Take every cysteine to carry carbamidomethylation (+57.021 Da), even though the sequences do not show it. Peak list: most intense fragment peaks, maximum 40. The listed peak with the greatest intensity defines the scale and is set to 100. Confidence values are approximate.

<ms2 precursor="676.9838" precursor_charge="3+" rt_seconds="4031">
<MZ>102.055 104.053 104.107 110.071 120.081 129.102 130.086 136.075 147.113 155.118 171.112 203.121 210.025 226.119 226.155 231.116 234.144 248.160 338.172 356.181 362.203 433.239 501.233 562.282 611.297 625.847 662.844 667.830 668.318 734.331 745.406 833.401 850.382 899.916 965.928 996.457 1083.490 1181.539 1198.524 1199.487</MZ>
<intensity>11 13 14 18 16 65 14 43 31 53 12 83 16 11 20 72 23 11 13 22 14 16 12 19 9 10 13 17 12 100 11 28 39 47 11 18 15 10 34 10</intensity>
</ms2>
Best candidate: VMVGMGQKDSYVGDEAQSK (confident, 99%)
Modifications: none
Molecular formula: C84H137N23O31S2
Precursor mass error: +0.2 ppm
Explained intensity: 68%
Bond coverage: 12 of 18
Measured neutral mass: 2027.930 Da
Cleavage: one end was not made by the enzyme
Order taken from the database: V1-M2, G4-K8, G13-D14
Annotation: y1 = 147.113; y2 = 234.144; y3 = 362.203; y4 = 433.239; y5 = 562.282; y7 = 734.331; y8 = 833.401; y9 = 996.457; y10 = 1083.490; y11 = 1198.524; y16++ = 850.382; y17++ = 899.916; b2 = 231.116; y1-H2O = 129.102; y1-NH3 = 130.086; a2 = 203.121; imm. E = 102.055; imm. M = 104.053; imm. Y = 136.075

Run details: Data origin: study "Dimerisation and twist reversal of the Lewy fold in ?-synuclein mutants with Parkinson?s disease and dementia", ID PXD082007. Source species: Homo sapiens. Sample details: material: brain; extract: sarkosyl-insoluble fraction; clinical group: Parkinson's disease; method: label-free LC-MS/MS, Q Exactive Plus. The peptides come from proteins digested with trypsin. The method of fragmentation was HCD.